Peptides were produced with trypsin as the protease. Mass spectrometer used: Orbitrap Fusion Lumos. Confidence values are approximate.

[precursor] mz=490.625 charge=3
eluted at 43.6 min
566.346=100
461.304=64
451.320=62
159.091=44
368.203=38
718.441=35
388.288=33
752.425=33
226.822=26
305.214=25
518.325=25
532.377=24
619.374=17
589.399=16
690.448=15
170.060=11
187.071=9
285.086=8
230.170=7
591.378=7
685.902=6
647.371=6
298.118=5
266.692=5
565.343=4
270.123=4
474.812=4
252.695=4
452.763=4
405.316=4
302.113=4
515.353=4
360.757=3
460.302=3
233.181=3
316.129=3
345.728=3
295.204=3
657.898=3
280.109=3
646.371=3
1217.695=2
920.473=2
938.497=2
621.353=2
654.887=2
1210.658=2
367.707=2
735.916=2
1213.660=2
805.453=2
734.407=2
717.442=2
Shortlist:
  VK[TMTpro]GEWDK[TMTpro] [99%]
Mods: a TMTpro tag on K2 and a TMTpro tag on K7 | Calculated mass: 1468.8535 Da | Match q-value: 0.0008 | Precursor neutral mass: 1468.853 Da
Marked peaks:
566.346=100 (y2)
461.304=64 (unassigned)
451.320=62 (y1)
159.091=44 (imm. W)
368.203=38 (y3-NH3²⁺)
718.441=35 (b4)
388.288=33 (unassigned)
752.425=33 (y3)
226.822=26 (unassigned)
305.214=25 (cleaved tag)
518.325=25 (unassigned)
532.377=24 (b2)
619.374=17 (internal-K[TMTpro]GE)
589.399=16 (b3)
690.448=15 (a4)
170.060=11 (unassigned)
187.071=9 (internal-GE)
285.086=8 (unassigned)
230.170=7 (unassigned)
591.378=7 (unassigned)
685.902=6 (y6²⁺)
647.371=6 (unassigned)
298.118=5 (internal-EW-H2O)
266.692=5 (b2²⁺)
565.343=4 (unassigned)
270.123=4 (unassigned)
474.812=4 (unassigned)
252.695=4 (unassigned)
452.763=4 (b5²⁺)
405.316=4 (unassigned)
302.113=4 (internal-WD)
515.353=4 (b2-NH3)
360.757=3 (unassigned)
460.302=3 (unassigned)
233.181=3 (unassigned)
316.129=3 (internal-EW)
345.728=3 (unassigned)
295.204=3 (b3²⁺)
657.898=3 (unassigned)
280.109=3 (unassigned)
646.371=3 (unassigned)
1217.695=2 (unassigned)
920.473=2 (y5-H2O)
938.497=2 (y5)
621.353=2 (unassigned)
654.887=2 (unassigned)
1210.658=2 (unassigned)
367.707=2 (y3-H2O²⁺)
735.916=2 (unassigned)
1213.660=2 (unassigned)
805.453=2 (internal-K[TMTpro]GEW)
734.407=2 (unassigned)
717.442=2 (unassigned)